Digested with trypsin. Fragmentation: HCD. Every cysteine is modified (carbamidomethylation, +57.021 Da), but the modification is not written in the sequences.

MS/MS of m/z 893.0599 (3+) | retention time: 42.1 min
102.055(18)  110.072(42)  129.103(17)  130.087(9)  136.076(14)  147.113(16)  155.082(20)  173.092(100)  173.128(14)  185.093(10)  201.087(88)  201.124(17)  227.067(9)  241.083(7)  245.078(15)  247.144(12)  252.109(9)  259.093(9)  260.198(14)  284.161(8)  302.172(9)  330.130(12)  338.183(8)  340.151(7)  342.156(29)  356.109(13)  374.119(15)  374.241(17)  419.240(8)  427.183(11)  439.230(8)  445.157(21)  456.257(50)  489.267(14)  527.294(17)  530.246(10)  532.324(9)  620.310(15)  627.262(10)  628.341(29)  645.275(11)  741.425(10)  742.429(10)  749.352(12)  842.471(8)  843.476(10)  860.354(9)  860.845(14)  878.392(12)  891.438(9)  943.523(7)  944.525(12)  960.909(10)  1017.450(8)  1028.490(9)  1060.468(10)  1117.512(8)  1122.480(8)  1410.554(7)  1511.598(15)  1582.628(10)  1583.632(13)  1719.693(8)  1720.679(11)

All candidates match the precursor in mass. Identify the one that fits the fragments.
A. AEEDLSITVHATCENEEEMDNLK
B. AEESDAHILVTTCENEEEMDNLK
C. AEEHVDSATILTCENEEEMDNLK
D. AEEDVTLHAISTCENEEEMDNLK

AEEDLSITVHATCENEEEMDNLK, labeled A.

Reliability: 99%
Fragment matches: 102.055 immonium E, 110.072 immonium H, 129.103 y1-H2O, 130.087 y1-NH3, 147.113 y1, 173.092 a2, 173.128 LS-CO internal, 201.087 b2, 201.124 LS internal, 227.067 ED-H2O internal, 241.083 EE-H2O internal, 245.078 ED internal, 259.093 EE internal, 260.198 y2, 284.161 SIT-H2O internal, 302.172 SIT internal, 330.130 b3, 338.183 TVH internal, 356.109 EED-H2O internal, 374.119 EED internal, 374.241 y3, 445.157 b4, 489.267 y4, 620.310 y5, 627.262 b6-H2O, 645.275 b6, 749.352 y6, 860.354 y14²⁺, 878.392 y7, 1060.468 y18²⁺, 1410.554 y11, 1511.598 y12, 1582.628 y13, 1583.632 y13 M+1, 1719.693 y14